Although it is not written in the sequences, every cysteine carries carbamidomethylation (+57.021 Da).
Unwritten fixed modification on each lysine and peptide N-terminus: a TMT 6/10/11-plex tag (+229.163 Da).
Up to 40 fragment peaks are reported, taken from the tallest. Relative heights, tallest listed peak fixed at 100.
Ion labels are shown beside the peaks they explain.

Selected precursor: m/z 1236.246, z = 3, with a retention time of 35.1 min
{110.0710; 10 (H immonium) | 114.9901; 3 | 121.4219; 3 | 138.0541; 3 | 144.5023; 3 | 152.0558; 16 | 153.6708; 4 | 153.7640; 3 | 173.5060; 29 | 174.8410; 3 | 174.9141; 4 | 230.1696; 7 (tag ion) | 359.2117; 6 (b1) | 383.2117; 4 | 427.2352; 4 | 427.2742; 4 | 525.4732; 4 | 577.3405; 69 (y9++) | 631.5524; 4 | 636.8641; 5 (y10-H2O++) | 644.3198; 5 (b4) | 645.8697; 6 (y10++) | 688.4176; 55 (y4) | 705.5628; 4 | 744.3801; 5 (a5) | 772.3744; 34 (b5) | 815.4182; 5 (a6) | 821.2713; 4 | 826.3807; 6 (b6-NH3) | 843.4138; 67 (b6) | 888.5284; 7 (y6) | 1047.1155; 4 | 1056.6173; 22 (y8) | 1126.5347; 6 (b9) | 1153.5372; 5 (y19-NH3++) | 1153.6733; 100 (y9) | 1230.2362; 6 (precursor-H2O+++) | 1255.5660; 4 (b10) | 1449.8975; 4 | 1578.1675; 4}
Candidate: EGNNQAPGEEEEEEEEATNTHPPASLPSQK - fairly high, 90%
PTMs: only the fixed ones; Monoisotopic mass: 3705.7284 Da; Share of listed intensity explained: 79%; Taxon: Homo sapiens; Stretches of unproven order: G2-N4, P7-E9, E11-T20, P23-A24, S25-L26, P27-K30

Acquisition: The origin of the sample is Homo sapiens. The sample: material: pituitary tumour tissue; clinical group: non-functioning pituitary tumour; extract: TiO2 phosphopeptide enrichment; tmt channels: non-invasive/non-recurrent (126), invasive (127, 129), recurrent (130); fraction: bRPLC fraction 4. Enzyme: trypsin. Acquisition: HCD on LTQ Orbitrap.